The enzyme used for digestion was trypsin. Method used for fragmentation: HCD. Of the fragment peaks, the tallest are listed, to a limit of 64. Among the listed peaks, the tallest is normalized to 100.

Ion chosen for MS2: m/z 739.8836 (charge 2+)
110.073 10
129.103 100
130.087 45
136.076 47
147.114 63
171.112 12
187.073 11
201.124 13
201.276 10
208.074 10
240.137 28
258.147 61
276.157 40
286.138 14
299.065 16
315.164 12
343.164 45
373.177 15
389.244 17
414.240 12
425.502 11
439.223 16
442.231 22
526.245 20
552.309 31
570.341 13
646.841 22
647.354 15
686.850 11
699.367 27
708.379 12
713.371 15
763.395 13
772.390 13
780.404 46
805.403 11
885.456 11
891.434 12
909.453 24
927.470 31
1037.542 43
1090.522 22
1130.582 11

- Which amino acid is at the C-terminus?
  Lysine (K).

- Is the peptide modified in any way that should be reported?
  Negative.

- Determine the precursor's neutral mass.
  Applying (m/z − 1.00728) × 2 yields 1477.753 Da.

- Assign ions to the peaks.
  y1 +K 147.114, y2 +E 276.157, y3 +I 389.244, y4 +Y 552.309, y6 +PM 780.404, y7 +E 909.453, y8 +K 1037.542, y11^2 +VGV 646.841, b2 +AD 187.073, b3 +V 286.138, b4 +G 343.164, b5 +V 442.231, b7 +KE 699.367, b9 +PM 927.470, b10 +Y 1090.522, y1-H2O 129.103, y1-NH3 130.087, y7-H2O 891.434, a3 258.147, a5 414.240, Y immonium 136.076

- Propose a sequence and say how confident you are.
  1. ADVGVKEPMYIEK 99%